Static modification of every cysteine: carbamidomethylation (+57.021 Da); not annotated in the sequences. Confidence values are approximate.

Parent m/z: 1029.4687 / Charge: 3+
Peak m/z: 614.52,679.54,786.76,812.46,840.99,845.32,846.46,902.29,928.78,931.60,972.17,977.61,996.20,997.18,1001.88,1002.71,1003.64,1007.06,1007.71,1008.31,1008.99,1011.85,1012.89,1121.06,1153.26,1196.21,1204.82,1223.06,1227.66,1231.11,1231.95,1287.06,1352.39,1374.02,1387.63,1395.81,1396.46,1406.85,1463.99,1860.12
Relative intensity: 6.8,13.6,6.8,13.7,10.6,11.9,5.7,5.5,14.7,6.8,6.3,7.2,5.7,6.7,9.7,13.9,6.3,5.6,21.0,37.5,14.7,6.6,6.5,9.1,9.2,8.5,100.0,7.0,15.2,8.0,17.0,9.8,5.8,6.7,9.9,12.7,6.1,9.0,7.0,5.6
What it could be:
1) GLP[Oxidation]GPP[Oxidation]GAP[Oxidation]GPQGFQGPP[Oxidation]GEP[Oxidation]GEP[Oxidation]GGSGPMGPR: 0.30
2) another sequence or form: 0.70
What each peak is:
614.52 y6
679.54 b8
812.46 y17++
840.99 y18++
1007.06 y21++
1204.82 y25++
1227.66 y13
1231.11 y26-H2O++
1374.02 y29++
1395.81 y15-H2O
1406.85 b15
1463.99 b16
1860.12 b20

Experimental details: This sample is of Mus musculus origin. Sample conditions: strain: C57BL/6J; material: soleus muscle; treatment: hypergravity. Cleaved with trypsin. The peptides were measured on LTQ Orbitrap Elite. Fragment m/z values are accurate only to about 0.5.